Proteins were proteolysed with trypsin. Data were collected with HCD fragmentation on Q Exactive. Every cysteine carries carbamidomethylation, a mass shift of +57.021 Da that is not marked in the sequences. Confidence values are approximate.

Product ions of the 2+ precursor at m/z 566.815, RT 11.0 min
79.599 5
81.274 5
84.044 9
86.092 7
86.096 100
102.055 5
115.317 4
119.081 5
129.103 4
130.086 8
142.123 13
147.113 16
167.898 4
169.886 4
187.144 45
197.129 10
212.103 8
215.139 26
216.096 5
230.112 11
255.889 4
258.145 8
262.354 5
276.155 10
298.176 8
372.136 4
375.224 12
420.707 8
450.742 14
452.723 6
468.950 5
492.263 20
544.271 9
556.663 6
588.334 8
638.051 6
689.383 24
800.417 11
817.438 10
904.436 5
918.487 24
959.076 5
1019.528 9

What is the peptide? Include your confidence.
ITTGATVVNEK (very likely)

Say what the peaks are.
84.044 is imm E-18, 86.096 is imm L/I, 102.055 is imm E, 129.103 is y1-18, 130.086 is y1-17, 147.113 is y1, 187.144 is a2, 197.129 is b2-18, 212.103 is int(TGA-18), 215.139 is b2, 230.112 is int(TGA), 258.145 is y2-18, 276.155 is y2, 298.176 is b3-18, 450.742 is y9-18^2+, 588.334 is y5, 689.383 is y6, 800.417 is y8-17, 817.438 is y8, 918.487 is y9, 1019.528 is y10